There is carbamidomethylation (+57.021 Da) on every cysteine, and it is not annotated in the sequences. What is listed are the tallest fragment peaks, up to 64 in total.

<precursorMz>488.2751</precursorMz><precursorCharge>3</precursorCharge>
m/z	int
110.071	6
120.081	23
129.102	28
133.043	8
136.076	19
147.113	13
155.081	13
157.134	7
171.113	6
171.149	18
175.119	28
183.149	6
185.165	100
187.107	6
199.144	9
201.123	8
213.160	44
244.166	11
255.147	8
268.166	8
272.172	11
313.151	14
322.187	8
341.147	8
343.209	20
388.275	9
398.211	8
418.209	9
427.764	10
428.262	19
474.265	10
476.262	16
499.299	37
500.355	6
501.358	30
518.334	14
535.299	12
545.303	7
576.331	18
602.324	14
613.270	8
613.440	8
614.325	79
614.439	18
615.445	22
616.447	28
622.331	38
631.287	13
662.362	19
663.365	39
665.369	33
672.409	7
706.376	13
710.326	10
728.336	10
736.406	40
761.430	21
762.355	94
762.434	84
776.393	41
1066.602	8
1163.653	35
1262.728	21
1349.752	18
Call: KLLYM[Oxidation]AIDGVAPR (secure)
Molecular formula: C66H111N17O18S
Calculated mass: 1461.8014 Da
Precursor mass error: +1.4 ppm
Share of listed intensity explained: 22%
Bond coverage: 8 of 12
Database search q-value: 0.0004
Observed mass: 1461.803 Da
Fragment ions: 175.119 = y1; 272.172 = y2; 343.209 = y3; 499.299 = y5; 614.325 = y6; 518.334 = b4; 665.369 = b5; 736.406 = b6; 255.147 = y2-NH3; 672.409 = b6-CH4SO; 268.166 = internal-VAP; 136.076 = imm Y

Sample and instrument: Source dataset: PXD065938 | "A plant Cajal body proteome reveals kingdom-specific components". The analysed material came from Nicotiana benthamiana. Sample details: material: leaf nuclear fractions and isolated Cajal bodies; extract: fluorescence-activated sorted nuclei and particles, crosslink reversed; method: label-free, Orbitrap Exploris 480, top20 HCD; pooled peak list. Peptides were generated by digestion with trypsin. Where isotope peaks gave a fragment's charge, it was converted to its singly charged m/z.